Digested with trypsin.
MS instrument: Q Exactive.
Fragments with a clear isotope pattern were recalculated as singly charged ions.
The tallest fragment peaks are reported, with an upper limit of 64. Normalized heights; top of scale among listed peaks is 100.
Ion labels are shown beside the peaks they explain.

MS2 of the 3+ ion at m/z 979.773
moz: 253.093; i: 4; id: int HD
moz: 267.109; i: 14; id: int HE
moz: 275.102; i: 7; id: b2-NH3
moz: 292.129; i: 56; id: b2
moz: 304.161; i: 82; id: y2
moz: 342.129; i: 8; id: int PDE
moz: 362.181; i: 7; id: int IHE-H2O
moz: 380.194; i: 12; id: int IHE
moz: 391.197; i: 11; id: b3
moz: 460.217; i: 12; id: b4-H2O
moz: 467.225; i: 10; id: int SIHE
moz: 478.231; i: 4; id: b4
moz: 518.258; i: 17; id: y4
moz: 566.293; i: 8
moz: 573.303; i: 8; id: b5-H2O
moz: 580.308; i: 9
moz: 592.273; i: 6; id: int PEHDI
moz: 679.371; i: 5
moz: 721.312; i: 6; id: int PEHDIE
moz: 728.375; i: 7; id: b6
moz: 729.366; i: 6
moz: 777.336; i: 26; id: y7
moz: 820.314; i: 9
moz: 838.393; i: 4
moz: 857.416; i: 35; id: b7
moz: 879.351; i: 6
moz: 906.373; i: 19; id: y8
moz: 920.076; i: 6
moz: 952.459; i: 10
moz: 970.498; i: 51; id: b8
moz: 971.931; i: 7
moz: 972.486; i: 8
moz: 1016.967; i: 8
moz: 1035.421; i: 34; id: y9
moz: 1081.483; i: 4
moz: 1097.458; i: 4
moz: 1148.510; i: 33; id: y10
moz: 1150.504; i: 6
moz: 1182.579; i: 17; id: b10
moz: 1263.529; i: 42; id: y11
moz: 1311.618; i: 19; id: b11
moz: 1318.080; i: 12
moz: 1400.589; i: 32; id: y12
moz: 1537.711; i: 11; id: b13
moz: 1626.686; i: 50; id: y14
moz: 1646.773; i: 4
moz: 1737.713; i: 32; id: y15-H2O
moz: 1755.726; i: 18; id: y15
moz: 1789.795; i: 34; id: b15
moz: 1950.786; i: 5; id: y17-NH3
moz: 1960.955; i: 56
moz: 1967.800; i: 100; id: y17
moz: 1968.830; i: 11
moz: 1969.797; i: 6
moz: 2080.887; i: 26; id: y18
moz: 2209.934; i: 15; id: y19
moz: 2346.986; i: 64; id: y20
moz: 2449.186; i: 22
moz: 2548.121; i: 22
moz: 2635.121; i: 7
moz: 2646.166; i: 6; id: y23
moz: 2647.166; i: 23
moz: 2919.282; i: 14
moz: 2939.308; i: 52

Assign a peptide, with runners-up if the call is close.
YQVSIHEIPDEPEHDIEEGSDVDER (firm)

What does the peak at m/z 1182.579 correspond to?
m/z 1182.579 is due to b10, that is, the first 10 residues (YQVSIHEIPD), charge 1+.